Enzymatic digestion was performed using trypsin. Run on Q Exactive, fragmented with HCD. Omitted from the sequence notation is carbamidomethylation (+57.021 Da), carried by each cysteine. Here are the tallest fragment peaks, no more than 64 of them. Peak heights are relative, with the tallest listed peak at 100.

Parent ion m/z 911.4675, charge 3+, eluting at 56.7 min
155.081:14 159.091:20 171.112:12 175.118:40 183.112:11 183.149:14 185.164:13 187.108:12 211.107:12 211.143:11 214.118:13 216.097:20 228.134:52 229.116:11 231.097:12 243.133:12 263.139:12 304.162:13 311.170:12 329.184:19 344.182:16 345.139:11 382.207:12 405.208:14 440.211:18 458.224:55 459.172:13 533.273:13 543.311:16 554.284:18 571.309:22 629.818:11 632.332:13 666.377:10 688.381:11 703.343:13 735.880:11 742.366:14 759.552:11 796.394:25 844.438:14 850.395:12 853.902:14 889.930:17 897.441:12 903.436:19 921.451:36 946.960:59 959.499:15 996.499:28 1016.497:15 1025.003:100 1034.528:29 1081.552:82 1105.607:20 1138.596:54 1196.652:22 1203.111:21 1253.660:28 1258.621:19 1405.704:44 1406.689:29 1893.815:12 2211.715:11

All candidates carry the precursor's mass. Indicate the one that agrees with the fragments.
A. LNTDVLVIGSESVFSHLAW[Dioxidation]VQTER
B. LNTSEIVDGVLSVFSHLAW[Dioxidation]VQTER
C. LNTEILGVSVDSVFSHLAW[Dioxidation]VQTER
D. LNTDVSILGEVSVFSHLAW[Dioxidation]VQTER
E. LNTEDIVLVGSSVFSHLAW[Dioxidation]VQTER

C = LNTEILGVSVDSVFSHLAW[Dioxidation]VQTER. Matched ions (b and y): 15 for A, 15 for B, 23 for C, 15 for D and 16 for E.

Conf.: probable, 90%
Fragment assignments: immonium W at 159.091, int LG at 171.112, y1 at 175.118, int VS at 187.108, b2-NH3 at 211.107, int NT at 216.097, b2 at 228.134, int TE at 231.097, int EI at 243.133, y2 at 304.162, b3-H2O at 311.170, b3 at 329.184, int TEI at 344.182, int NTE at 345.139, y3 at 405.208, b4-H2O at 440.211, b4 at 458.224, y4 at 533.273, a5 at 543.311, b5-NH3 at 554.284, b5 at 571.309, y10 2+ at 629.818, y5 at 632.332, b6-H2O at 666.377, y11 2+ at 703.343, y13 2+ at 796.394, y6 at 850.395, y14 2+ at 853.902, y15 2+ at 903.436, y7 at 921.451, y16 2+ at 946.960, y17 2+ at 996.499, y8-H2O at 1016.497, y18 2+ at 1025.003, y8 at 1034.528, y19 2+ at 1081.552, y10 at 1258.621, y11 at 1405.704